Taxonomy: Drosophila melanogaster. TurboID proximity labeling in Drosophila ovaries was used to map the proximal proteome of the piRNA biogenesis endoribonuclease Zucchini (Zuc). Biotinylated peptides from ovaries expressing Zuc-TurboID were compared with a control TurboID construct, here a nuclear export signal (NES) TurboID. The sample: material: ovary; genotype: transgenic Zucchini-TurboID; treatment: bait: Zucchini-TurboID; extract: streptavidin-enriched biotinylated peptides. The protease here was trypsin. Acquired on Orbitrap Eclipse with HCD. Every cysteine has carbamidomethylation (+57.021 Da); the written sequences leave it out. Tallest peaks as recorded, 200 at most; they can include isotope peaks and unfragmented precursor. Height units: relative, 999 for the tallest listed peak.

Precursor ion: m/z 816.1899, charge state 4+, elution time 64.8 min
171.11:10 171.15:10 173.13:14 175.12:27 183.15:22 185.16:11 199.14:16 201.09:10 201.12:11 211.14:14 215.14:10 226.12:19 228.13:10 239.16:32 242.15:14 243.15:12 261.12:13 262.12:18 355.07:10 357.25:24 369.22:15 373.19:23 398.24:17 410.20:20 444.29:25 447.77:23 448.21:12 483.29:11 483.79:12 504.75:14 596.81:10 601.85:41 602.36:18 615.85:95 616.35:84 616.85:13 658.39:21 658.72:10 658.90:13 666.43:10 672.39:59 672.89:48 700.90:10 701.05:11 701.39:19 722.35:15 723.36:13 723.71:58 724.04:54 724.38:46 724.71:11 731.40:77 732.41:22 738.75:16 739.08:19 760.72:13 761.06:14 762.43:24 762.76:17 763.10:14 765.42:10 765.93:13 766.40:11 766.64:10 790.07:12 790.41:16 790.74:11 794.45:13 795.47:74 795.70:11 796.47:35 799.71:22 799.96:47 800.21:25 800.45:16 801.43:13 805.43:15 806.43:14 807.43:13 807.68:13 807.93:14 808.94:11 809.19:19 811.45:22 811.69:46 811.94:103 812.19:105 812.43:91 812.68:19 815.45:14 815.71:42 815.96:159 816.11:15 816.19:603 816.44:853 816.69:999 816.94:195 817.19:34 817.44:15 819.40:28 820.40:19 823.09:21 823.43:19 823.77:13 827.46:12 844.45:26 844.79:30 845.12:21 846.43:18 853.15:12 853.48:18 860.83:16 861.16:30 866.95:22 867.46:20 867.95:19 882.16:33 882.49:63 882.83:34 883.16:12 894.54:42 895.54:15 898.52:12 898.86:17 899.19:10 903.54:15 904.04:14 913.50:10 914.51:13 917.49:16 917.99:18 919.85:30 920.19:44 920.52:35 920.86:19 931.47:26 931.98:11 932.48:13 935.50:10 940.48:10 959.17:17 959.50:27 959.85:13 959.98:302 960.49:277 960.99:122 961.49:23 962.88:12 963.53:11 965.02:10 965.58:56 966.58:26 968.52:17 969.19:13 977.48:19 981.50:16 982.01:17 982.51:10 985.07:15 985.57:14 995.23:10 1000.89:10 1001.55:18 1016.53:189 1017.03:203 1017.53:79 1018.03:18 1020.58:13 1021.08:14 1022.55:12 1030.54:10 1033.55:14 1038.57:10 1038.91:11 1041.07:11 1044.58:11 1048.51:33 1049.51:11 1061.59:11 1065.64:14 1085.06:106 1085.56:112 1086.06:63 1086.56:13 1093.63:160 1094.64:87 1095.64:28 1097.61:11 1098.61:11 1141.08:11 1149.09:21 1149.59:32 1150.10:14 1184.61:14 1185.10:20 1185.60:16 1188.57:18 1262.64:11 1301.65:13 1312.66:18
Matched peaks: 175.12 is y1 +R, 444.29 is y4 +GLV, 731.40 is y7 +GTE, 846.43 is y8 +D, 977.48 is y9 +M, 1048.51 is y10 +A, 1262.64 is y12 +TI, 866.95 is y16^2, 931.47 is y17^2 +E, 959.98 is y18^2 +G, 1016.53 is y19^2 +L, 1085.06 is y20^2 +H, 723.71 is y20^3, 1149.09 is y21^2 +Q, 766.40 is y21^3, 1184.61 is y22^2 +A, 790.07 is y22^3, 823.09 is y23^3 +V, 666.43 is b6, 795.47 is b7 +E, 398.24 is b7^2, 894.54 is b8 +V, 447.77 is b8^2, 965.58 is b9 +A, 483.29 is b9^2, 1093.63 is b10 +Q, 615.85 is b11^2 +H, 672.39 is b12^2 +L, 700.90 is b13^2 +G, 765.42 is b14^2 +E, 701.05 is b19^3, 738.75 is b20^3 +I, 762.43 is b21^3 +A, 844.45 is b23^3 +MD, 959.17 is b27^3, 913.50 is b17-18^2, 1065.64 is a10, 811.69 is p-18^4, 811.94 is p-17^4, 816.19 is p^4, 171.11 is VA internal, 173.13 is TV-28 internal, 201.12 is TV internal, 215.14 is TI internal, 483.79 is b9^2 iso1, 616.35 is b11^2 iso1, 616.85 is b11^2 iso2, 672.89 is b12^2 iso1, 701.39 is b19^3 iso1, 724.04 is y20^3 iso1, 724.38 is y20^3 iso2, 724.71 is y20^3 iso3, 732.41 is y7 iso1, 739.08 is b20^3 iso1, 762.76 is b21^3 iso1, 763.10 is b21^3 iso2, 765.93 is b14^2 iso1, 790.41 is y22^3 iso1, 790.74 is y22^3 iso2, 796.47 is b7 iso1, 812.19 is p-17^4 iso1, 812.43 is p-17^4 iso2, 812.68 is p-17^4 iso3, 816.44 is p^4 iso1, 816.69 is p^4 iso2, 816.94 is p^4 iso3, 823.43 is y23^3 iso1, 823.77 is y23^3 iso2, 844.79 is b23^3 iso1, 845.12 is b23^3 iso2, 867.46 is y16^2 iso1, 867.95 is y16^2 iso2, 895.54 is b8 iso1, 931.98 is y17^2 iso1, 932.48 is y17^2 iso2, 959.50 is b27^3 iso1, 960.49 is y18^2 iso1, 960.99 is y18^2 iso2, 961.49 is y18^2 iso3, 966.58 is b9 iso1, 1017.03 is y19^2 iso1, 1017.53 is y19^2 iso2, 1018.03 is y19^2 iso3, 1049.51 is y10 iso1, 1085.56 is y20^2 iso1, 1086.06 is y20^2 iso2, 1086.56 is y20^2 iso3, 1094.64 is b10 iso1, 1095.64 is b10 iso2, 1149.59 is y21^2 iso1, 1150.10 is y21^2 iso2, 1185.10 is y22^2 iso1, 1185.60 is y22^2 iso2
Top hit: SPRLVLEVAQHLGENTVRTIAMDGTEGLVR, 0.99
Elemental formula: C139H237N43O45S; Calculated mass: 3260.7299 Da; Mass error: +0.2 ppm; Share of listed intensity explained: 77%; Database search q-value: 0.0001; Stretches of unproven order: S1-L6, N15-R18, G24-E26, L28-V29